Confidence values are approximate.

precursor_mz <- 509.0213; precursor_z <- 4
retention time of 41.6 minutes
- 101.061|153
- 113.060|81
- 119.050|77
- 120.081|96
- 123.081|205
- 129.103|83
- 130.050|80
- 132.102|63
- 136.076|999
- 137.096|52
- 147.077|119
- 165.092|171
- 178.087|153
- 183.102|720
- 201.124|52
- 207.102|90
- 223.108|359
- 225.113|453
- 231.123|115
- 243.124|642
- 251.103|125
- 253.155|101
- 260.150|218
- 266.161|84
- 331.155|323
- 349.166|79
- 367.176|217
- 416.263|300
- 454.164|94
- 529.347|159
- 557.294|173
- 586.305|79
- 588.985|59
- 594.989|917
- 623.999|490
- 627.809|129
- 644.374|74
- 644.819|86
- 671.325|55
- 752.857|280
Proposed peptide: YSPRTPDRVSETDIQRL (0.90)
Theoretical neutral mass: 2032.0338 Da
Precursor mass error: +11.0 ppm
Bonds covered: 7 of 16
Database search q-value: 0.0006
Ion assignments: y1 132.10, y3 416.26, y4 529.35, y5 644.37, y15+++ 594.99, y16+++ 624.00, b2 251.10, b11++ 644.82, b13++ 752.86, a2 223.11, immonium Y 136.08

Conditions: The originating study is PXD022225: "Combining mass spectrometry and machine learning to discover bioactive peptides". The specimen is from Mus musculus. Sample conditions: material: brain; strain: C57BL/KS; genotype: Lepr db/+; health: lean control; time: age 15 weeks. Take into account that no protease digestion was applied to these peptides. MS2 fragmentation method: HCD.